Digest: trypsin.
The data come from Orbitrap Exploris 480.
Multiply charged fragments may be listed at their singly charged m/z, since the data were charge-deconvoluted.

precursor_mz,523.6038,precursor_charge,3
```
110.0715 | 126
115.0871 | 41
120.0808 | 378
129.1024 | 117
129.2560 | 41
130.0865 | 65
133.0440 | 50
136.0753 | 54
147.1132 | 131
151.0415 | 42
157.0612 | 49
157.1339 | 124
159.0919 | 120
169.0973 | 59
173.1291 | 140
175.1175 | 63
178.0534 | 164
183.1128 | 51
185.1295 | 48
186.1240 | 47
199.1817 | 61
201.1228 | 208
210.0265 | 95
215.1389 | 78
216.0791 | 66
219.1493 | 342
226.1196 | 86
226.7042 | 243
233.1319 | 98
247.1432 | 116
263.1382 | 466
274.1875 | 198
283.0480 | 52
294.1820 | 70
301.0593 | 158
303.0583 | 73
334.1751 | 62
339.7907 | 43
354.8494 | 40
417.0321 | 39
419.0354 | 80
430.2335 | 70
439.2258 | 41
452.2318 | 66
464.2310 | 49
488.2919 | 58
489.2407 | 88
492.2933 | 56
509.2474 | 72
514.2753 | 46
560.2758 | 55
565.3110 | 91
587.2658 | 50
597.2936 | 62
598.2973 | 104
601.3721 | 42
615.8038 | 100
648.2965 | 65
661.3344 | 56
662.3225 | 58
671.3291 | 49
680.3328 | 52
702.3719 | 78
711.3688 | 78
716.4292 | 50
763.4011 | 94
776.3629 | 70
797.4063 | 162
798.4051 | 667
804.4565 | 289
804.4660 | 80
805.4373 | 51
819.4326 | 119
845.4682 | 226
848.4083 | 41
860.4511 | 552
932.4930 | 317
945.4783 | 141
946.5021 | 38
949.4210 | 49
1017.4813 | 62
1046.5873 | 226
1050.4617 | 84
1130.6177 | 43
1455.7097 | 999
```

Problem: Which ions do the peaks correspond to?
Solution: 175.1175 = y(1), 452.2318 = y(3), 565.3110 = y(4), 702.3719 = y(5), 1017.4813 = y(7), 509.2474 = y(7)(2+), 615.8038 = y(9)(2+), 1455.7097 = y(11), 671.3291 = y(10)-17(2+), 110.0715 = imm H, 136.0753 = imm Y, 159.0919 = imm W

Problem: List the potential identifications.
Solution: LPQNVWEHLYNR
Conf.: 99%
Close rivals: none close

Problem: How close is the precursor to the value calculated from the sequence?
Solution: The deviation from the calculated m/z of 523.6038 is 0.0 ppm.